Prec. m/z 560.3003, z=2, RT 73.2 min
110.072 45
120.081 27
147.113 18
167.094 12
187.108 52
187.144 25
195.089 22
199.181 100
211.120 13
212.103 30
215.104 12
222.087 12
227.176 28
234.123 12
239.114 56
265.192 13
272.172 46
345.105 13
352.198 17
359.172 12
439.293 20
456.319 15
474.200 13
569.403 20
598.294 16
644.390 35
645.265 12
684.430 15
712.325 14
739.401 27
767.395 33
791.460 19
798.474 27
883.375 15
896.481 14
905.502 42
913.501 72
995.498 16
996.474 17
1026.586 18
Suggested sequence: DVNFGWLIR
ID confidence: 90%
Chemical formula: C53H78N14O13
Monoisotopic mass: 1118.5873 Da
Bonds covered: 3 of 8
Protein match: Cytochrome b (mt-cyb, Q9MIX8)
Protein positions: 72-80
Observed mass: 1118.586 Da
Residues whose order the peaks leave open: D1-V2, G5-R9
Annotated peaks: 120.081 (immonium F) | 187.108 (a2) | 215.104 (b2) | 644.390 (y5) | 791.460 (y6) | 905.502 (y7)

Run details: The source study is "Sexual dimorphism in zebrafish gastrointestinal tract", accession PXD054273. The sample comes from Danio rerio. Conditions of this sample: material: gastrointestinal tract. The protease here was trypsin. Instrument: Q Exactive HF; fragmentation: HCD.